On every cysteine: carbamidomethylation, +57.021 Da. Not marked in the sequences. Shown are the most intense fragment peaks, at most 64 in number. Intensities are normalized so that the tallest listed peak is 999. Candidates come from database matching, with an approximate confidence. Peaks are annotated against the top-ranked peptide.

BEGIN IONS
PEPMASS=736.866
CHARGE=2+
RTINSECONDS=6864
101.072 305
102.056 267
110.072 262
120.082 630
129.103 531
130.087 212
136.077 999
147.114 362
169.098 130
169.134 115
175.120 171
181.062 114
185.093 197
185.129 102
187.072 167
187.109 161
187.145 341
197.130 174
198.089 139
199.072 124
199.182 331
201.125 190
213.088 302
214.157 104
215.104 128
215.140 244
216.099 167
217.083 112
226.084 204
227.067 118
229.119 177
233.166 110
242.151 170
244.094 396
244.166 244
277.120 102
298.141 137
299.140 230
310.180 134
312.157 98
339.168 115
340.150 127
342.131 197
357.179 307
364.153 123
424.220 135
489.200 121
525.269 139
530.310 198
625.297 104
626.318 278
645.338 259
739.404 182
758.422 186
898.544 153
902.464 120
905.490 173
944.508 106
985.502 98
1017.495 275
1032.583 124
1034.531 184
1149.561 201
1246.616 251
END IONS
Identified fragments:
* 101.072 = a1
* 129.103 = y1-H2O
* 130.087 = y1-NH3
* 136.077 = immonium Y
* 147.114 = y1
* 216.099 = a2
* 226.084 = b2-H2O
* 227.067 = b2-NH3
* 244.094 = b2
* 310.180 = y2
* 339.168 = b3-H2O
* 340.150 = b3-NH3
* 357.179 = b3
* 424.220 = y3
* 525.269 = y4
* 626.318 = y5
* 739.404 = y6
* 902.464 = y7
* 1017.495 = y8
First choice: QDLVDYITTNYK
Confidence: 90%
Elemental formula: C66H101N15O23; Monoisotopic mass: 1471.7195 Da; Bond coverage: 10 of 11; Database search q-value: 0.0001; Species: Candida albicans; Measured neutral mass: 1471.717 Da; Order not shown by the fragments: Q1-D2
Further peaks fit a co-eluting peptide: LIPDEFIDQINR, 2+, precursor 736.90. Ions: y1 175.120, y4 530.310, y5 645.338, y6 758.422, y7 905.490, y8 1034.531, y9 1149.561, y10 1246.616

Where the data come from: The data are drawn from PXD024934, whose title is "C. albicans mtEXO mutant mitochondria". Sample species: Candida albicans. Sample details: material: isolated mitochondria; extract: FASP trypsin digest. Cleaved with trypsin. The instrument was LTQ Orbitrap Elite, and the fragmentation method was HCD.